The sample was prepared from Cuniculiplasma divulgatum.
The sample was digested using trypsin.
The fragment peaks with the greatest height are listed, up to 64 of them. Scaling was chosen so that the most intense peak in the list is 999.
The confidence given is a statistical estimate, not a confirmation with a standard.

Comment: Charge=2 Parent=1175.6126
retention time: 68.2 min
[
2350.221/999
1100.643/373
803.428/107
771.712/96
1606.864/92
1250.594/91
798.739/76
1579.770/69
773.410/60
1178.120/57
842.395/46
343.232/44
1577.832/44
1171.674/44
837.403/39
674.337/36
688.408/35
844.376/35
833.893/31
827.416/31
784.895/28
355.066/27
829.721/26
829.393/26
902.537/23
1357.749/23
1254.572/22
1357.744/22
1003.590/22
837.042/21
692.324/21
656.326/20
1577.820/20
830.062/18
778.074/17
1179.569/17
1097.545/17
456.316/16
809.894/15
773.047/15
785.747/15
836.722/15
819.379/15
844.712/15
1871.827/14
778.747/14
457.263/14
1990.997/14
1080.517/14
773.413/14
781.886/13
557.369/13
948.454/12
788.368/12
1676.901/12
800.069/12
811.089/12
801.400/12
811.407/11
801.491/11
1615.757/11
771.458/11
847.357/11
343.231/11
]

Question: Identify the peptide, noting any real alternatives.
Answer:
  VTTSDGIVGYGEAPTTLMTLPVK (high, 99%)

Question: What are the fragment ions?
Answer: 343.232 (y3) | 456.316 (y4) | 557.369 (y5) | 688.408 (y6) | 801.491 (y7) | 902.537 (y8) | 1003.590 (y9) | 1100.643 (y10) | 1171.674 (y11) | 1357.744 (y13) | 1577.820 (y15) | 1676.901 (y16) | 674.337 (b7) | 773.410 (b8) | 1179.569 (b12) | 1250.594 (b13) | 656.326 (b7-H2O) | 2350.221 (precursor)

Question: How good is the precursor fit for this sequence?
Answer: Against the calculated m/z of 1175.6142, the error is -1.3 ppm.

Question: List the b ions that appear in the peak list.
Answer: b7, b8, b12 and b13.